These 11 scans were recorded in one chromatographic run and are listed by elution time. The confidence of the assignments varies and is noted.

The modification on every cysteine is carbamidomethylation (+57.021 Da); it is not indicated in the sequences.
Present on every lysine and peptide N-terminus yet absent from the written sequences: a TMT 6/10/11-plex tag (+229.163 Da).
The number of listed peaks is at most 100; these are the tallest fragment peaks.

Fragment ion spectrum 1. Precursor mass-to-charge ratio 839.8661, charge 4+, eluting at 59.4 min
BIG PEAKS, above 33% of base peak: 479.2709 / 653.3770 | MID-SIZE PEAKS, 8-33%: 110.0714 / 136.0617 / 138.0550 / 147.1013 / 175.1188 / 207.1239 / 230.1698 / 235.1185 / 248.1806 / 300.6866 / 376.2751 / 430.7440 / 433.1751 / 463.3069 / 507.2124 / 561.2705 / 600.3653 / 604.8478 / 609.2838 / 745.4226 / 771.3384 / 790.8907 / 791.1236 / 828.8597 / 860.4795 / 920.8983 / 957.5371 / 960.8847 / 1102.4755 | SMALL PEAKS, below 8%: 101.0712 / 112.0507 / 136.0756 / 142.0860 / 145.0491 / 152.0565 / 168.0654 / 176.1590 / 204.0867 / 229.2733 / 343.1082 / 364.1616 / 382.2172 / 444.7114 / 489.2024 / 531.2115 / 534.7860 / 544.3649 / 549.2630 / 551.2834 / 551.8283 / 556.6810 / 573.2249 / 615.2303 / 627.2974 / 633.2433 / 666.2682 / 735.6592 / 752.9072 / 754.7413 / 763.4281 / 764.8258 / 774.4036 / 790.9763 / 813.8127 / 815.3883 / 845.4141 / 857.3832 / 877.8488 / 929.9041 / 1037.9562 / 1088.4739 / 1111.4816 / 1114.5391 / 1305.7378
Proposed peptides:
#1 DTDS[Phospho]TGS[Phospho]PDRDGMQPSPHEPPYHSK (prob. 0.45)
#2 DTDST[Phospho]GS[Phospho]PDRDGMQPSPHEPPYHSK (prob. 0.25)
#3 DTDS[Phospho]T[Phospho]GSPDRDGMQPSPHEPPYHSK (prob. 0.10)
#4 other (prob. 0.20)
Localization is not certain.
Peak assignments, assuming the first:
101.0712,immonium Q
110.0714,immonium H
136.0756,immonium Y
230.1698,intact tag
300.6866,y3 2+
364.1616,internal PHE
376.2751,y1
382.2172,y4 2+
430.7440,y5 2+
463.3069,y2
479.2709,y6 2+
534.7860,y7-H2O 2+
561.2705,b3
600.3653,y3
745.4226,y4-H2O
763.4281,y4
813.8127,b13-H3PO4 2+
860.4795,y5
877.8488,b14-H3PO4 2+
957.5371,y6

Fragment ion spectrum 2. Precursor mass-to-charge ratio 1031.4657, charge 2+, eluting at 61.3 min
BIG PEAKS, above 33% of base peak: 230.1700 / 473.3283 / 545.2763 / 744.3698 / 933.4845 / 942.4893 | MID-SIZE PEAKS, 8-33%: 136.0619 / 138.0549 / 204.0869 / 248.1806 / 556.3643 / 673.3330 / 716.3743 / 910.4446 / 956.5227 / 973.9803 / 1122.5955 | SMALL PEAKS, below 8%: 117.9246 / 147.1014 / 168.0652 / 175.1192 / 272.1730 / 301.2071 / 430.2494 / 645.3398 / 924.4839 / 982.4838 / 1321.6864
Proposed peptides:
#1 AEDGAAPS[Phospho]PSSET[Phospho]PK (prob. 0.90)
Peak assignments:
230.1700,intact tag
301.2071,b1
430.2494,b2
473.3283,y2
545.2763,b3
556.3643,y3-H3PO4
645.3398,a5
673.3330,b5
716.3743,a6
744.3698,b6
910.4446,b8-H3PO4
956.5227,y7-H3PO4

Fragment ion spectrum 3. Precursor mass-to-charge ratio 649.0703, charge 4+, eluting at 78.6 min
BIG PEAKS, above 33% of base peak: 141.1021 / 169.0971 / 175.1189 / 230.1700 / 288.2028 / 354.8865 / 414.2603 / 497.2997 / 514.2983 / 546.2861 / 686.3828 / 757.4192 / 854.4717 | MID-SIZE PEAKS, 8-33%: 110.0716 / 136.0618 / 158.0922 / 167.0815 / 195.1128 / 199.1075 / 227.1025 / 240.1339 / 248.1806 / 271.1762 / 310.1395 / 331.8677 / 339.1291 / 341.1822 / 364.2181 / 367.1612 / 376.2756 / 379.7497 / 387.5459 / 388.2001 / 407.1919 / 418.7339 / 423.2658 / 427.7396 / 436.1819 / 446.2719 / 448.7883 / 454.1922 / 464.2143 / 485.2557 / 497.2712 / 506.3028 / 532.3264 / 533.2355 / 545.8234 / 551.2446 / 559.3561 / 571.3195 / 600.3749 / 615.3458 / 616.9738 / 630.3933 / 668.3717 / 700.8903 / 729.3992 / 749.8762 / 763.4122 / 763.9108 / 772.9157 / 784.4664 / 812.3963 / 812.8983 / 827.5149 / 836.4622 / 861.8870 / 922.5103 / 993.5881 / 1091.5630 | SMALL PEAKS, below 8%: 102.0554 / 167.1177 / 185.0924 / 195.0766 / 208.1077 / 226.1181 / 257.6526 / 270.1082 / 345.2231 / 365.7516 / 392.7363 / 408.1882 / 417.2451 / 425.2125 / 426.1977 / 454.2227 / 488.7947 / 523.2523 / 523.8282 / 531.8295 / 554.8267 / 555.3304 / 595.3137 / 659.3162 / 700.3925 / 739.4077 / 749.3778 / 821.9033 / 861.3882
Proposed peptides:
#1 GNKS[Phospho]PS[Phospho]PPPDGSPAATPEIR (prob. 0.60)
#2 GNKS[Phospho]PSPPPDGS[Phospho]PAATPEIR (prob. 0.35)
Localization is not certain.
Peak assignments, assuming the first:
102.0554,immonium E
158.0922,y1-NH3
175.1189,y1
230.1700,intact tag
240.1339,internal PAA
257.6526,y4 2+
270.1082,internal PDG
271.1762,y2-NH3
288.2028,y2
310.1395,internal PPD
341.1822,internal PAAT
367.1612,internal PPDG
379.7497,b3 2+
407.1919,internal PPPD
414.2603,b4-H3PO4 2+
417.2451,y3
418.7339,y8-H2O 2+
427.7396,y8 2+
454.1922,internal PPDGS
464.2143,internal PPPDG
497.2712,y4-NH3
514.2983,y4
546.2861,b6-H3PO4 2+
551.2446,internal PPPDGS
615.3458,y5
668.3717,y6-H2O
686.3828,y6
739.4077,y7-H2O
749.3778,b10-H3PO4 2+
749.8762,b10-H3PO4 2+ isotope
757.4192,y7
827.5149,b4-H3PO4
836.4622,y8-H2O
854.4717,y8
861.3882,b12-H2O 2+
861.8870,b12-NH3 2+
1091.5630,b6-H3PO4

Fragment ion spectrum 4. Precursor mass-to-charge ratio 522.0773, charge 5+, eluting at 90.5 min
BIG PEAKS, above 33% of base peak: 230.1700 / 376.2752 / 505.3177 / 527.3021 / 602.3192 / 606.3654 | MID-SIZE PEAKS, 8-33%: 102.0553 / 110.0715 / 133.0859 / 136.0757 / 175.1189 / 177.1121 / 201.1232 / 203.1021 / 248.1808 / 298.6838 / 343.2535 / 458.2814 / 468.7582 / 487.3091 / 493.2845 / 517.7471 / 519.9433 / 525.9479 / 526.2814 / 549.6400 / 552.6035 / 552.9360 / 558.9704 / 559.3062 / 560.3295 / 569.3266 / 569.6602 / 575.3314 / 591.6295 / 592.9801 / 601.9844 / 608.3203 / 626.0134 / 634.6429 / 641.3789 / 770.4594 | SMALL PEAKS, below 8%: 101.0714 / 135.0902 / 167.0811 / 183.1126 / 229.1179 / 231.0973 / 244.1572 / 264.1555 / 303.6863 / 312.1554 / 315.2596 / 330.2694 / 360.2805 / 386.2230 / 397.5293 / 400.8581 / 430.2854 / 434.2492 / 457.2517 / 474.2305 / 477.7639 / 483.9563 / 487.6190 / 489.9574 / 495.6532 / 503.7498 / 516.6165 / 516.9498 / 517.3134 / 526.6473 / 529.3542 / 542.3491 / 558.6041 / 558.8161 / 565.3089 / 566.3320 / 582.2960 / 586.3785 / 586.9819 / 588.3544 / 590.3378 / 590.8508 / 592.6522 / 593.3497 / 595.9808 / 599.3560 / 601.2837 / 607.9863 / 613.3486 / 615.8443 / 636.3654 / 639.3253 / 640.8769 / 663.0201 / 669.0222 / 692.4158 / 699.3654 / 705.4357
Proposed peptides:
#1 LDS[Phospho]PSRS[Phospho]PSKVEVTEK (prob. 0.65)
#2 LDS[Phospho]PS[Phospho]RSPSKVEVTEK (prob. 0.25)
#3 LDS[Phospho]PSRSPS[Phospho]KVEVTEK (prob. 0.10)
Localization is not certain.
Peak assignments, assuming the first:
102.0553,immonium E
230.1700,intact tag
244.1572,y2-H2O 2+
303.6863,y3 2+
315.2596,a1
343.2535,b1
376.2752,y1
430.2854,a2
434.2492,b6-H3PO4 2+
458.2814,b2
474.2305,b6-H2O 2+
487.3091,y2-H2O
505.3177,y2
517.7471,b7-H3PO4 2+
527.3021,b3-H3PO4
542.3491,internal PSK
558.6041,b10 3+
586.3785,internal KVE
588.3544,y3-H2O
591.6295,b11 3+
606.3654,y3
634.6429,b12 3+
705.4357,y4
770.4594,internal PSKVE

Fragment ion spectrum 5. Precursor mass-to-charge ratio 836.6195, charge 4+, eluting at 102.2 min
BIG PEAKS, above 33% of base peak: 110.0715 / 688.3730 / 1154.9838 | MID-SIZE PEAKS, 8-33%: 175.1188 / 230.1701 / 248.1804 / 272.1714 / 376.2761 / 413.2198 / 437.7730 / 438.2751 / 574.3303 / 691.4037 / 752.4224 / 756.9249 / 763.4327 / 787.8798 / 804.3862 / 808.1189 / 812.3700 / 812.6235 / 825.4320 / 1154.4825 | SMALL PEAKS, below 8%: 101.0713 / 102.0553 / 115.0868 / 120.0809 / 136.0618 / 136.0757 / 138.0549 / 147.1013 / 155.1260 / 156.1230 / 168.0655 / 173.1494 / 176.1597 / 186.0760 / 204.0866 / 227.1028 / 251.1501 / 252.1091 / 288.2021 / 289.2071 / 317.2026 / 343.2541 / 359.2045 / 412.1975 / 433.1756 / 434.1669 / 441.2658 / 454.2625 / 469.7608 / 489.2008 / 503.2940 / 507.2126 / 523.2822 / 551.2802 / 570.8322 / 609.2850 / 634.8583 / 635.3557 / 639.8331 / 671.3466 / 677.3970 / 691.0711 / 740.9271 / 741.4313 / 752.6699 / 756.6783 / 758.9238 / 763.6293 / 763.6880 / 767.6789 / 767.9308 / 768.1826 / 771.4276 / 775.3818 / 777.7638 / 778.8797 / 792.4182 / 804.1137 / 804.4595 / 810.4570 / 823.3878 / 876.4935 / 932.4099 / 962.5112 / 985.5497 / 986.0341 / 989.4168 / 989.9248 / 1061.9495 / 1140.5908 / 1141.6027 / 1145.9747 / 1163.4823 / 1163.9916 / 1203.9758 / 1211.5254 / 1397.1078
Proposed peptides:
#1 SHS[Phospho]ANDSEEFFREDDSGADLHNATNLR (prob. 0.98)
Peak assignments:
102.0553,immonium E
110.0715,immonium H
120.0809,immonium F
175.1188,y1
230.1701,intact tag
288.2021,y2
289.2071,a1
317.2026,b1
412.1975,b6-H3PO4 2+
413.2198,y7 2+
454.2625,b2
469.7608,y8 2+
503.2940,y4
523.2822,b3-H3PO4
574.3303,y5
671.3466,y6-NH3
688.3730,y6
823.3878,b6-H3PO4
825.4320,y7
989.4168,b15-H3PO4 2+
989.9248,b15-H3PO4 2+ isotope
1154.4825,b19-H3PO4 2+

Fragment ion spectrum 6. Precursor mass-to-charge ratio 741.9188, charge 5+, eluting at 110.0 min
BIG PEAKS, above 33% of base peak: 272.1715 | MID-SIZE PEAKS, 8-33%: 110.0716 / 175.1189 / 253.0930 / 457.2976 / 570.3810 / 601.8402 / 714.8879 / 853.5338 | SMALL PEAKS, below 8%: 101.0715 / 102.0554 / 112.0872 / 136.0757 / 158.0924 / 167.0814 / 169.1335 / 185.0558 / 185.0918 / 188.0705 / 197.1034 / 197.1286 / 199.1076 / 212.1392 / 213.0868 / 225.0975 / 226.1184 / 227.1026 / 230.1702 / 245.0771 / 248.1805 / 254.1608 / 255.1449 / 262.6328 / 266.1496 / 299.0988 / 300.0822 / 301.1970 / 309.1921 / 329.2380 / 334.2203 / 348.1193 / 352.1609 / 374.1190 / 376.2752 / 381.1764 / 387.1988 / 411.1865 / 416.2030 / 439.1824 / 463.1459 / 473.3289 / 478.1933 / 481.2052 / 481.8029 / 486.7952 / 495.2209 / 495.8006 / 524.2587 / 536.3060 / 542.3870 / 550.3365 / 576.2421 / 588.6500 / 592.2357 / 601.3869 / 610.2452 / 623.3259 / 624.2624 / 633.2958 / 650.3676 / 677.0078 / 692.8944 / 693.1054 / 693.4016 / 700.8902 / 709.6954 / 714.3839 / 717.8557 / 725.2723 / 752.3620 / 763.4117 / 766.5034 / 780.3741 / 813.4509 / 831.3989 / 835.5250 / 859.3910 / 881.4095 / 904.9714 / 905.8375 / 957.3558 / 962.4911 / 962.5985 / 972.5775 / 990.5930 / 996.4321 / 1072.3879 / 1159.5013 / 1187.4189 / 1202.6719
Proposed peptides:
#1 VQIPVSHPDPEPVS[Phospho]DNEDDS[Phospho]YDEEVHDPR (prob. 0.85)
#2 VQIPVSHPDPEPVS[Phospho]DNEDDSY[Phospho]DEEVHDPR (prob. 0.15)
Localization is not certain.
Peak assignments, assuming the first:
101.0715,immonium Q
102.0554,immonium E
110.0716,immonium H
112.0872,immonium R-NH3
136.0757,immonium Y
158.0924,y1-NH3
169.1335,internal PV-CO
175.1189,y1
185.0918,internal PD-CO
197.1034,internal SH-CO
197.1286,internal PV
199.1076,internal PE-CO
213.0868,internal PD
225.0975,internal SH
227.1026,internal PE
230.1702,intact tag
245.0771,internal ED
253.0930,internal HD
254.1608,y2-H2O
255.1449,y2-NH3
262.6328,y4 2+
272.1715,y2
329.2380,b1
352.1609,internal VHD
374.1190,internal DEE
387.1988,y3
439.1824,internal PDPE
457.2976,b2
481.2052,internal EVHD
486.7952,b7-H2O 2+
495.2209,internal EEVH
495.8006,b7 2+
524.2587,y4
542.3870,a3
570.3810,b3
601.8402,b9 2+
623.3259,y5
633.2958,internal PVSHPD
650.3676,b10 2+
714.8879,b11 2+
752.3620,y6
763.4117,b12 2+
766.5034,b5
835.5250,b6-H2O
853.5338,b6
881.4095,y7
904.9714,b15-H3PO4 2+
962.5985,a7
972.5775,b7-H2O
990.5930,b7
996.4321,y8
1159.5013,y9
1202.6719,b9

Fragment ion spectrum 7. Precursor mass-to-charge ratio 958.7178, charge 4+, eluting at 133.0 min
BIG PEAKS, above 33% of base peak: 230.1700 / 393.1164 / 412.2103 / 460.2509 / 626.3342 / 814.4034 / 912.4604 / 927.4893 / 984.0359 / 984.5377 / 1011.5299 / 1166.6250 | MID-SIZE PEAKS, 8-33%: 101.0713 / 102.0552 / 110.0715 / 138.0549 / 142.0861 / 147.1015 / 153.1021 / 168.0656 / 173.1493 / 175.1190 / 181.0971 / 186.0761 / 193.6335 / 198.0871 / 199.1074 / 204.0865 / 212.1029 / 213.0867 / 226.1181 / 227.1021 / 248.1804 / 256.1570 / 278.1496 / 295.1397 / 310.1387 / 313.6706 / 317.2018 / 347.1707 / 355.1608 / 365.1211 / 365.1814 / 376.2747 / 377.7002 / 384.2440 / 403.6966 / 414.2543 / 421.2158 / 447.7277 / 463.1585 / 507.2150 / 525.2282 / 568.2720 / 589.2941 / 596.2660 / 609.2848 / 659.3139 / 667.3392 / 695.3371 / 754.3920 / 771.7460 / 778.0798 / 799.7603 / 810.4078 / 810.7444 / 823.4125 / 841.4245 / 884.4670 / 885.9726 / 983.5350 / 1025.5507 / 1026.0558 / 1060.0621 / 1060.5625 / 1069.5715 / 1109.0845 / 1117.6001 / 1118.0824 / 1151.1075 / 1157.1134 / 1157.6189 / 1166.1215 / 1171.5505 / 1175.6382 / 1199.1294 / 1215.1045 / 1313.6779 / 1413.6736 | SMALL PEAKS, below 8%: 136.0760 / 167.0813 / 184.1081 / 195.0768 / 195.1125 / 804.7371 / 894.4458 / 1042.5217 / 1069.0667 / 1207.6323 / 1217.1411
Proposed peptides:
#1 SPPDQSAVPNT[Phospho]PPST[Phospho]PVKLEEDLPQEPTSR (prob. 0.90)
#2 SPPDQSAVPNT[Phospho]PPS[Phospho]TPVKLEEDLPQEPTSR (prob. 0.05)
Localization is not certain.
Peak assignments, assuming the first:
101.0713,immonium Q
102.0552,immonium E
175.1190,y1
230.1700,intact tag
310.1387,internal PPD
317.2018,b1
355.1608,internal PQE
393.1164,internal PNT[Phospho]
414.2543,b2
460.2509,y4
463.1585,internal T[Phospho]PPS
525.2282,internal PPDQS
589.2941,y5
596.2660,internal PPDQSA
626.3342,b4
754.3920,b5
810.4078,y19 3+
810.7444,y19 3+ isotope
814.4034,y7
823.4125,b6-H2O
841.4245,b6
884.4670,a7
885.9726,y13 2+
894.4458,b7-H2O
912.4604,b7
927.4893,y8
983.5350,a8
984.0359,y15 2+
984.5377,y15 2+ isotope
1011.5299,b8
1025.5507,y16-H3PO4 2+
1026.0558,y16-H3PO4 2+ isotope
1042.5217,y9
1069.0667,y17-H3PO4 2+
1069.5715,y17-H3PO4 2+ isotope
1117.6001,y18-H3PO4 2+
1166.1215,y19-H3PO4 2+
1166.6250,y19-H3PO4 2+ isotope
1171.5505,y10
1215.1045,y19 2+
1413.6736,y12

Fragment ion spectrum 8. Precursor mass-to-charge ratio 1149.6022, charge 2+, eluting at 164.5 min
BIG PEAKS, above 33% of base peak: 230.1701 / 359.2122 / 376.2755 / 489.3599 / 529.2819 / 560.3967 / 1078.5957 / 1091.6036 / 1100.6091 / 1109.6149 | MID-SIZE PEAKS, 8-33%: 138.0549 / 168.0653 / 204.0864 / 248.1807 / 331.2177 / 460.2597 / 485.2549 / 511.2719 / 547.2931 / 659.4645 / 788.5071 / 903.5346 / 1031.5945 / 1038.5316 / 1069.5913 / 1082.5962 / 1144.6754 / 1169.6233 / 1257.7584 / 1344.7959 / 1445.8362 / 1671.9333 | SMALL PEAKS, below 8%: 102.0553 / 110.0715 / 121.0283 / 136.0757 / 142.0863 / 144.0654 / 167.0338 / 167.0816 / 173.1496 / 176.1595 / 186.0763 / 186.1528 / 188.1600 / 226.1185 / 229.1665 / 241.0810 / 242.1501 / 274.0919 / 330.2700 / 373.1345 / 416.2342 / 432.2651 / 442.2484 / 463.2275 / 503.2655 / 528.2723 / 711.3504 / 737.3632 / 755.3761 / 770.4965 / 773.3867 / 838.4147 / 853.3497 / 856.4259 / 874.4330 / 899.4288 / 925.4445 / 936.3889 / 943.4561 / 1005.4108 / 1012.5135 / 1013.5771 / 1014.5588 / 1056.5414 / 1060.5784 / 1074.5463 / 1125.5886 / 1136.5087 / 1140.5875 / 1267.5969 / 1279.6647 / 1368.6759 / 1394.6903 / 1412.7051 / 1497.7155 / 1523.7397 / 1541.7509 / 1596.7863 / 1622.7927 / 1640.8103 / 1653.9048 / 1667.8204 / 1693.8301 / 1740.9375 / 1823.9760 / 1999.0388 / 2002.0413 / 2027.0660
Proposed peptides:
#1 ETS[Phospho]PETSLIQDEVALK (prob. 0.99)
Peak assignments:
102.0553,immonium E
230.1701,intact tag
242.1501,internal IQ
331.2177,a1
359.2122,b1
373.1345,internal QDE
376.2755,y1
432.2651,a2
442.2484,b2-H2O
460.2597,b2
489.3599,y2
529.2819,b3-H3PO4
560.3967,y3
659.4645,y4
755.3761,b5-H3PO4
770.4965,y5-H2O
788.5071,y5
853.3497,b5
856.4259,b6-H3PO4
903.5346,y6
936.3889,b6-H2O
943.4561,b7-H3PO4
1013.5771,y7-H2O
1014.5588,y7-NH3
1031.5945,y7
1056.5414,b8-H3PO4
1100.6091,parent-H3PO4 2+
1136.5087,b8-H2O
1140.5875,parent-H2O 2+
1144.6754,y8
1169.6233,b9-H3PO4
1257.7584,y9
1267.5969,b9
1344.7959,y10
1412.7051,b11-H3PO4
1445.8362,y11
1541.7509,b12-H3PO4
1640.8103,b13-H3PO4
1671.9333,y13

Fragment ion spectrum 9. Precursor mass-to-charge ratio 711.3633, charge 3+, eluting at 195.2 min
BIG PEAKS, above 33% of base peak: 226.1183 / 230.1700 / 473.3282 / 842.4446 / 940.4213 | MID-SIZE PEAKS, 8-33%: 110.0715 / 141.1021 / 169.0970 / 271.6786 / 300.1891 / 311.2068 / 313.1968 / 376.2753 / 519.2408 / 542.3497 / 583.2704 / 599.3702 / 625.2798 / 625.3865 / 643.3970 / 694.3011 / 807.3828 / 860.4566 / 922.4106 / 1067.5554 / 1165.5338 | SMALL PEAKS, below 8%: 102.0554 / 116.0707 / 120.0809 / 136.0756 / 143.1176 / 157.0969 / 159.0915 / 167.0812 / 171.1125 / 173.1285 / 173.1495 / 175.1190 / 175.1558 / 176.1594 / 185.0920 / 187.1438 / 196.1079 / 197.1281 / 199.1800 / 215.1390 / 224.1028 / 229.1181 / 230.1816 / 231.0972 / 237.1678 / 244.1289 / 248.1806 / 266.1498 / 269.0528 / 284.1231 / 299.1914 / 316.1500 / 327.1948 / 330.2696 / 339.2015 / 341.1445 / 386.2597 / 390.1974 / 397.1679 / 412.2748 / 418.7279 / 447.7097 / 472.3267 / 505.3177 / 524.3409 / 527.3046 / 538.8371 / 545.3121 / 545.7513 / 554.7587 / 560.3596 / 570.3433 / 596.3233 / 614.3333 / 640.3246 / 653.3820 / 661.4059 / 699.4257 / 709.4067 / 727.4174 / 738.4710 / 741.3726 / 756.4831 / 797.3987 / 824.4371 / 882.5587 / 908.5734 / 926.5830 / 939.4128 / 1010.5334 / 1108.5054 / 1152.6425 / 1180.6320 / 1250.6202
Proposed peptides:
#1 S[Phospho]LDSLDPAGLLTS[Phospho]PK (prob. 0.99)
Peak assignments:
141.1021,internal PA-CO
143.1176,internal GL-CO
169.0970,internal PA
171.1125,internal GL
187.1438,internal LT-CO
197.1281,internal LT-H2O
215.1390,internal LT
226.1183,internal PAG
229.1181,internal LD
230.1700,intact tag
237.1678,y2 2+
269.0528,internal TS[Phospho]
271.6786,y3-H3PO4 2+
284.1231,internal DPA
316.1500,internal LDS
339.2015,internal PAGL
341.1445,internal DPAG
376.2753,y1
397.1679,b1
412.2748,b2-H3PO4
418.7279,y5-H2O 2+
473.3282,y2
527.3046,b3-H3PO4
542.3497,y3-H3PO4
614.3333,b4-H3PO4
625.2798,b3
640.3246,y3
643.3970,y4-H3PO4
694.3011,b4-H2O
727.4174,b5-H3PO4
741.3726,y4
756.4831,y5-H3PO4
807.3828,b5-H2O
842.4446,b6-H3PO4
922.4106,b6-H2O
926.5830,y7-H3PO4
940.4213,b6
1010.5334,b8-H3PO4
1067.5554,b9-H3PO4
1108.5054,b8
1165.5338,b9
1180.6320,b10-H3PO4

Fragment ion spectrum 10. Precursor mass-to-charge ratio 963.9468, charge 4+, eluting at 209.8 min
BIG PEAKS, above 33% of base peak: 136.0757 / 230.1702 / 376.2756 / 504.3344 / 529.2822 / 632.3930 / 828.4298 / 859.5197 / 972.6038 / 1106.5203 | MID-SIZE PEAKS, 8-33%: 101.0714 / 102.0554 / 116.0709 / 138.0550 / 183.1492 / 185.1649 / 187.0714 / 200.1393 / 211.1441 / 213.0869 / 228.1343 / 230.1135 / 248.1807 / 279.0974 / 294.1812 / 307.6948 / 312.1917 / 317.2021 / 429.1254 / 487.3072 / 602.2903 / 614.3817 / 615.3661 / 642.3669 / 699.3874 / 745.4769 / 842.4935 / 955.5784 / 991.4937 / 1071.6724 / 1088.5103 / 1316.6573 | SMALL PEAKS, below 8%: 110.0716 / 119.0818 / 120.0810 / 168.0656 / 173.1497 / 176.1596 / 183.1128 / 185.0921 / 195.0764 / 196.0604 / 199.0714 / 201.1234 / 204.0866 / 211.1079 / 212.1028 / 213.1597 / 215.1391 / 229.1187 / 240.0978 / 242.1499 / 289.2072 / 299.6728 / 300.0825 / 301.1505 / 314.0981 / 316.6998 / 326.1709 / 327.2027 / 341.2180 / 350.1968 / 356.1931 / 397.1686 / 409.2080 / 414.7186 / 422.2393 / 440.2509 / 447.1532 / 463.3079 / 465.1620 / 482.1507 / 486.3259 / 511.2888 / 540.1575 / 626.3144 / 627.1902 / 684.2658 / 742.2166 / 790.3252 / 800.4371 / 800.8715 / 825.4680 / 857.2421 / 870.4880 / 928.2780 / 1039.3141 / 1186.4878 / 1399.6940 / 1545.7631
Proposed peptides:
#1 SPDLGEYDPLTQADS[Phospho]DES[Phospho]EDDLVLNLQQK (prob. 0.65)
#2 SPDLGEYDPLT[Phospho]QADS[Phospho]DESEDDLVLNLQQK (prob. 0.15)
#3 SPDLGEYDPLT[Phospho]QADSDES[Phospho]EDDLVLNLQQK (prob. 0.15)
Localization is not certain.
Peak assignments, assuming the first:
101.0714,immonium Q
102.0554,immonium E
136.0757,immonium Y
183.1492,internal PL-CO
185.0921,internal PD-CO
185.1649,internal LV-CO
187.0714,internal GE
200.1393,internal LN-CO
201.1234,internal DL-CO
211.1441,internal PL
212.1028,internal TQ-H2O
213.0869,internal PD
213.1597,internal LV
215.1391,internal LT
228.1343,internal LN
229.1187,internal DL
230.1135,internal TQ
230.1702,intact tag
242.1499,internal LQ
279.0974,internal YD
289.2072,a1
294.1812,internal PLT-H2O
301.1505,internal TQA
312.1917,internal PLT
316.6998,y3 2+
317.2021,b1
326.1709,internal PDL
327.2027,internal VLN
341.2180,internal LNL
356.1931,internal NLQ
376.2756,y1
440.2509,internal PLTQ
465.1620,internal GEYD
486.3259,y2-H2O
487.3072,y2-NH3
504.3344,y2
511.2888,internal PLTQA
529.2822,b3
614.3817,y3-H2O
615.3661,y3-NH3
626.3144,internal PLTQAD
632.3930,y3
642.3669,b4
699.3874,b5
745.4769,y4
800.4371,a6
828.4298,b6
842.4935,y5-NH3
859.5197,y5
955.5784,y6-NH3
972.6038,y6
991.4937,b7
1071.6724,y7
1088.5103,b8-H2O
1106.5203,b8
1316.6573,b10
1399.6940,b11-H2O
1545.7631,b12

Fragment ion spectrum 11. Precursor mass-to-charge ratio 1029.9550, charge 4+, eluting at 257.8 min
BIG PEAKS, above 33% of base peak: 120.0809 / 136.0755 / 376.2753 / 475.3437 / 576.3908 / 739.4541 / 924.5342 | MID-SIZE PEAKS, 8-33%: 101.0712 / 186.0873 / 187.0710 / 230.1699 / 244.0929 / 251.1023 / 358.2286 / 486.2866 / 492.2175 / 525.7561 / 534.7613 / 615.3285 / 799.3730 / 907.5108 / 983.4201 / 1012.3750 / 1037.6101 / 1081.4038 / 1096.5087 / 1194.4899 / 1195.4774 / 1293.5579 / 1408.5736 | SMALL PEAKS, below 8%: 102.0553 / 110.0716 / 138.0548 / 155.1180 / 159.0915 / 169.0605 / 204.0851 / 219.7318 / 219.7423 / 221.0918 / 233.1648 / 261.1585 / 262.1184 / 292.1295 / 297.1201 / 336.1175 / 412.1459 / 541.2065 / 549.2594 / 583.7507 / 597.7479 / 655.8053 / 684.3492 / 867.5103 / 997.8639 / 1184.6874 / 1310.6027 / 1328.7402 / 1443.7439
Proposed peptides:
#1 QQES[Phospho]DDS[Phospho]LVDYGEGGEGQFNEDGSFIGQYTVK (prob. 0.99)
Peak assignments:
101.0712,immonium Q
102.0553,immonium E
120.0809,immonium F
136.0755,immonium Y
169.0605,internal GE-H2O
186.0873,internal GQ
187.0710,internal GE
221.0918,internal YG
230.1699,intact tag
233.1648,internal FI-CO
244.0929,internal NE
261.1585,internal FI
262.1184,internal FN
292.1295,internal QY
336.1175,internal DYG
358.2286,b1
376.2753,y1
475.3437,y2
486.2866,b2
576.3908,y3
615.3285,b3
684.3492,b4-H3PO4
739.4541,y4
799.3730,b5-H3PO4
867.5103,y5
907.5108,y6-NH3
924.5342,y6
1012.3750,b6
1037.6101,y7
1081.4038,b7-H3PO4
1184.6874,y8
1194.4899,b8-H3PO4
1293.5579,b9-H3PO4
1328.7402,y10
1408.5736,b10-H3PO4

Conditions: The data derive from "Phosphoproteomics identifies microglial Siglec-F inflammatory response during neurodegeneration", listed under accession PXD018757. Sample from Mus musculus. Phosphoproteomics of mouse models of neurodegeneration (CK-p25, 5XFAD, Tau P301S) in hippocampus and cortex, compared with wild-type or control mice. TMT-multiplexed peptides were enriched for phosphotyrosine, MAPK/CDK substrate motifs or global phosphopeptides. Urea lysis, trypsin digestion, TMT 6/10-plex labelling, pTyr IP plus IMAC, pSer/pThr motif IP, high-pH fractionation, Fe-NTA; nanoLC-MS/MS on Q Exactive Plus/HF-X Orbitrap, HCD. Recorded for this sample: method: TMT labelled, phosphopeptide enrichment, LC-MS/MS. The protein sample was treated with trypsin for digestion. These are HCD spectra.